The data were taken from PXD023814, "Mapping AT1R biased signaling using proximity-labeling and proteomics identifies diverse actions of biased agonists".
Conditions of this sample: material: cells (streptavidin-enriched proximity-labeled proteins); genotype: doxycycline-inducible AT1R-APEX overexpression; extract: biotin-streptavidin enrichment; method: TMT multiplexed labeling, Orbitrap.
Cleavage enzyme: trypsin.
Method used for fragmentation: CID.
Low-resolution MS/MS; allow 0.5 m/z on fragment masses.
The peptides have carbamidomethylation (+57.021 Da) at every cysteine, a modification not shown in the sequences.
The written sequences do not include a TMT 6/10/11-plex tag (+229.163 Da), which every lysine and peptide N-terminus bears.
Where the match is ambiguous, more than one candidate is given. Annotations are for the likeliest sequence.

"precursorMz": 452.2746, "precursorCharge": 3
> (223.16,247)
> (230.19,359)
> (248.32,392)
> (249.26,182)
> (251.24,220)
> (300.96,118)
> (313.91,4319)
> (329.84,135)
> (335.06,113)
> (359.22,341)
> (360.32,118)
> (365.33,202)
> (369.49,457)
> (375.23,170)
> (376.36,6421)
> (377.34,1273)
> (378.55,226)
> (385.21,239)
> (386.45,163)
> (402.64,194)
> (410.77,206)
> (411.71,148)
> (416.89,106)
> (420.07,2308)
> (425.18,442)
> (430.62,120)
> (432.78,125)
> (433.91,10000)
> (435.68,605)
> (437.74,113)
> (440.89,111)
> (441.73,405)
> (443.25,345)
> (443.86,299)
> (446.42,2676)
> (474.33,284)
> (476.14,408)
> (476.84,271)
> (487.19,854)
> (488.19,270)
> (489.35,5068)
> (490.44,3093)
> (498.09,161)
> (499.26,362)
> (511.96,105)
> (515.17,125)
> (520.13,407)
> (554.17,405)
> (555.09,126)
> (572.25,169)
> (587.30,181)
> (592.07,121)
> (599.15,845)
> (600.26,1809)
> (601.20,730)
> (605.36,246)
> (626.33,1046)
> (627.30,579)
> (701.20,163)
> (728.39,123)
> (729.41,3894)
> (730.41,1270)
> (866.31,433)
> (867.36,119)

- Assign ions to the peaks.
  y1 +K = 376.36; y2 +I = 489.35; y3 +H = 626.33; y3^2 = 313.91; b2 +EQ = 487.19; b3 +L = 600.26; b4 +E = 729.41; b4^2 = 365.33; b5 +H = 866.31; b5^2 = 433.91; precursor-H2O^3 = 446.42; y1 iso1 = 377.34; b2 iso1 = 488.19; b3 iso1 = 601.20; b4 iso1 = 730.41; b5 iso1 = 867.36

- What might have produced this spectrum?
  EQLEHIK
Confidence in the match: firm

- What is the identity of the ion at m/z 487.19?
  That's b2 at m/z 487.19, in other words the first 2 residues (EQ), charge 1+.

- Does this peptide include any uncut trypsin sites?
  Zero.

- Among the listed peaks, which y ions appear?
  y1, y2 and y3.

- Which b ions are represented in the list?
  b2, b3, b4 and b5.